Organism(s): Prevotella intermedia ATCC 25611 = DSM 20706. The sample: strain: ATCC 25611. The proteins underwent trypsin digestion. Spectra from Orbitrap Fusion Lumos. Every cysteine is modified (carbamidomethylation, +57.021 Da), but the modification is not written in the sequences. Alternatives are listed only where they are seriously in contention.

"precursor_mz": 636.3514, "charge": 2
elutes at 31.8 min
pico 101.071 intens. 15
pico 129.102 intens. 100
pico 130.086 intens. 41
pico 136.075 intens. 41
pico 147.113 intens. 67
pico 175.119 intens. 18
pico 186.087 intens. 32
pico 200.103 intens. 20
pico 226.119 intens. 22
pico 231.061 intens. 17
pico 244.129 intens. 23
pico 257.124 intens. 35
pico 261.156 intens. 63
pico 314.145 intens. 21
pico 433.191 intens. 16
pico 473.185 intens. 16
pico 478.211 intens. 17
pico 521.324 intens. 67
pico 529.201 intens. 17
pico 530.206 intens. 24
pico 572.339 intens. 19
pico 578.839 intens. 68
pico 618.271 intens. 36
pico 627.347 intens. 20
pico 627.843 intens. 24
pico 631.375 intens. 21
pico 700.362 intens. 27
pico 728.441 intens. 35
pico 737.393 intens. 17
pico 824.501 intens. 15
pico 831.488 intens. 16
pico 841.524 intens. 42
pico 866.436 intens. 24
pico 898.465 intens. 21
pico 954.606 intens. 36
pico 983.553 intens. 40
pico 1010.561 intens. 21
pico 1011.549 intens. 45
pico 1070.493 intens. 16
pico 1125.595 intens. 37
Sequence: DN(deam)SLLRPTINK (almost certain, 99%)
Theoretical neutral mass: 1270.6881 Da; Error: +0.1 ppm; Measured neutral mass: 1270.688 Da
Peak annotations:
y1-H2O+: 129.10
y1-NH3+: 130.09
y1+: 147.11
b2+: 231.06
y2-NH3+: 244.13
y2+: 261.16
y9++: 521.32
y5+: 572.34
y10++: 578.84
precursor-H2O++: 627.35
precursor-NH3++: 627.84
b6+: 700.36
y6+: 728.44
y7-NH3+: 824.50
y7+: 841.52
b8+: 898.47
y8+: 954.61
a9+: 983.55
b9+: 1011.55
b10+: 1125.60